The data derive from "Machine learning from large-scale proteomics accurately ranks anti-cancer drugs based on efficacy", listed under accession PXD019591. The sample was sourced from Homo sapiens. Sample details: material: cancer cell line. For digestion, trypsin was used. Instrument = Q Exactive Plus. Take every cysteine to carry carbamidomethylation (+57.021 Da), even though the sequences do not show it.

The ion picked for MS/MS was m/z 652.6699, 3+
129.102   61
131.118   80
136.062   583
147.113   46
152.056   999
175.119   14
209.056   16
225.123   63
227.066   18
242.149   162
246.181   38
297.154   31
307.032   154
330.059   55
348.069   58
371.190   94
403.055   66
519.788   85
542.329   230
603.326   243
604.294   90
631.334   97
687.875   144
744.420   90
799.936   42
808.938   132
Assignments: y5 at 542.329 | b2 at 242.149 | y13-H3PO4++ at 687.875 | y15-H3PO4++ at 808.938 | y12-H3PO4++ at 631.334 | b3 at 371.190 | y14-H3PO4++ at 744.420 | y9++ at 519.788 | b2-NH3 at 225.123 | y1-H2O at 129.102 | y1 at 147.113 | y2 at 246.181 | internal PQA at 297.154
Shortlist:
1. LQELLGPS[Phospho]PQRDPQAVK (99%)
PTMs: phosphorylation on S8; Calculated monoisotopic mass: 1954.9877 Da; Mass error: +0.1 ppm; Matched intensity: 34%; Protein's organism: Homo sapiens; Precursor neutral mass: 1954.988 Da